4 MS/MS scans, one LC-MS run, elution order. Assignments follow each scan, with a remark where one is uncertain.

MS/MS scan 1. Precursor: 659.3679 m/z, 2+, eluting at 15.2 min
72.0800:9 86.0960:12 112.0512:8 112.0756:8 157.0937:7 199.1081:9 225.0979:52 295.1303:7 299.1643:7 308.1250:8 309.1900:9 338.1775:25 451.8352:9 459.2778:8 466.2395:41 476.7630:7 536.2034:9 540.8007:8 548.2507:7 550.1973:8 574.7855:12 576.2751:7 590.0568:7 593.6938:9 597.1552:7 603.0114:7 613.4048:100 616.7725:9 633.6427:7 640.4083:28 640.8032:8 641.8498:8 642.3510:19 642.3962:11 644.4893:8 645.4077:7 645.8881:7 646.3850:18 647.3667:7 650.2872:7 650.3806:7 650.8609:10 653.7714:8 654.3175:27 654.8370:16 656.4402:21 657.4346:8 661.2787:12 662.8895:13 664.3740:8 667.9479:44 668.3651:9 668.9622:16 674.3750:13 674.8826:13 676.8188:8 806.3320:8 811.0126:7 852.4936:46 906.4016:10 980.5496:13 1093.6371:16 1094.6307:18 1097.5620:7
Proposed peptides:
- SHLQPDPVVGLR (0.60)
Peak labels: 225.0979 b2 | 852.4936 y8 | 466.2395 b4 | 640.4083 y6 | 338.1775 b3 | 1094.6307 y10 M+1 | 1093.6371 y10 | 980.5496 y9 | 86.0960 immonium L/I | 650.8609 precursor-17^2 | 72.0800 immonium V

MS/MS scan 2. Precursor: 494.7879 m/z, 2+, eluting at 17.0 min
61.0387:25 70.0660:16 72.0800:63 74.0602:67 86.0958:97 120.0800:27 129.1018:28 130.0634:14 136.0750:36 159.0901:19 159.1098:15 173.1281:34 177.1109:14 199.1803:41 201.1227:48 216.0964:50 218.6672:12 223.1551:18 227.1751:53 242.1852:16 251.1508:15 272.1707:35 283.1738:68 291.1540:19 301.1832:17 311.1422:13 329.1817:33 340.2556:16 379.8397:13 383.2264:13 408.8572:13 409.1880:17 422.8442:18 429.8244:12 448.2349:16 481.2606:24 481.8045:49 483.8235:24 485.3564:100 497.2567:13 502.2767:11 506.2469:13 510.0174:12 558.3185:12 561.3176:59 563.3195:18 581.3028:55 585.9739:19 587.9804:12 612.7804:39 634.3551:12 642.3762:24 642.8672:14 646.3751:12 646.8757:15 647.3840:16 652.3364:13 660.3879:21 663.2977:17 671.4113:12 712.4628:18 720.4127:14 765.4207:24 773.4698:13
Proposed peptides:
- TNLVIAMAR (0.55)
Peak labels: 86.0958 immonium L/I | 74.0602 a1 | 72.0800 immonium V | 561.3176 y5 | 216.0964 b2 | 329.1817 b3 | 660.3879 y6 | 301.1832 a3 | 448.2349 y4 | 773.4698 y7

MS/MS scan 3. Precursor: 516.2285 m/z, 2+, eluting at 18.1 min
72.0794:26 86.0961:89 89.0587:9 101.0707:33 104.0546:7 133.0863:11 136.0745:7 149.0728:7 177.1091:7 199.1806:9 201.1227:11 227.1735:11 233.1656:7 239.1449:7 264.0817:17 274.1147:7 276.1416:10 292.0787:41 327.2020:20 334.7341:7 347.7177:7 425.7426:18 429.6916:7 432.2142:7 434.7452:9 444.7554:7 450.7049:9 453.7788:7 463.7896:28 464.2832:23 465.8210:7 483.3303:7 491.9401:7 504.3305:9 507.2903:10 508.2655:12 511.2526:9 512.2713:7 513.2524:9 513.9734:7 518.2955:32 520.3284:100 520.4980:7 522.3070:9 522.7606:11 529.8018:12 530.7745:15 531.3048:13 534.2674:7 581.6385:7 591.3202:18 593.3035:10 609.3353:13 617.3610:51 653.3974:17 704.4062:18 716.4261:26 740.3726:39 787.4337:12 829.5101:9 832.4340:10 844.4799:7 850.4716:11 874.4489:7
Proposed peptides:
- MC(cam)FSSIMR (0.45)
Peak labels: 86.0961 immonium L/I | 292.0787 b2 | 740.3726 y6 | 264.0817 a2 | 593.3035 y5 | 450.7049 y7^2 | 104.0546 immonium M

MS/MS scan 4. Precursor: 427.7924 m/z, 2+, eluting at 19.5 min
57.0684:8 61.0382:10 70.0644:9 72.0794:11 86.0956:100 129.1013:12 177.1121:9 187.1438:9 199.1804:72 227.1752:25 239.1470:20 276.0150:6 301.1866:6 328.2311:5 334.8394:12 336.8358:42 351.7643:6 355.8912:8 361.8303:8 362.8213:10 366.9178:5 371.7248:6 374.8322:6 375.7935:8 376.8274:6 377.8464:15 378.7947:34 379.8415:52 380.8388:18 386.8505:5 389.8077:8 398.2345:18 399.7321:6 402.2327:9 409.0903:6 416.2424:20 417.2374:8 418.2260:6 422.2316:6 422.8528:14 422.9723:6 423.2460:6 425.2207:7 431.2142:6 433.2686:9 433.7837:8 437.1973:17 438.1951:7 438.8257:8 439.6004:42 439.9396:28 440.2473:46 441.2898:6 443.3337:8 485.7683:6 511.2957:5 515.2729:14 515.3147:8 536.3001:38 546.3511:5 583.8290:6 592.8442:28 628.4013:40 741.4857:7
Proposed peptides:
- LLLLTGPK (0.75)
Peak labels: 86.0956 immonium L/I | 199.1804 a2 | 628.4013 y6 | 227.1752 b2 | 129.1013 y1-18 | 402.2327 y4 | 70.0644 immonium P | 515.3147 y5 | 741.4857 y7 | 301.1866 y3

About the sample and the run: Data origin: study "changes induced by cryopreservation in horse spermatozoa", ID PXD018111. The sample originates from Equus caballus. Colloid-centrifuged sperm washed in PBS, lysed in urea/thiourea/C7Bz0 buffer, reduced with DTT, alkylated with IAA, trypsin digested; Agilent 1290 UHPLC on AdvanceBio Peptide Mapping column, Agilent 6550 Q-TOF, positive ESI, auto MS/MS. Conditions of this sample: material: spermatozoa; method: UHPLC-Q-TOF MS/MS, positive mode. Digestion: trypsin. Tandem mass spectra were obtained by CID.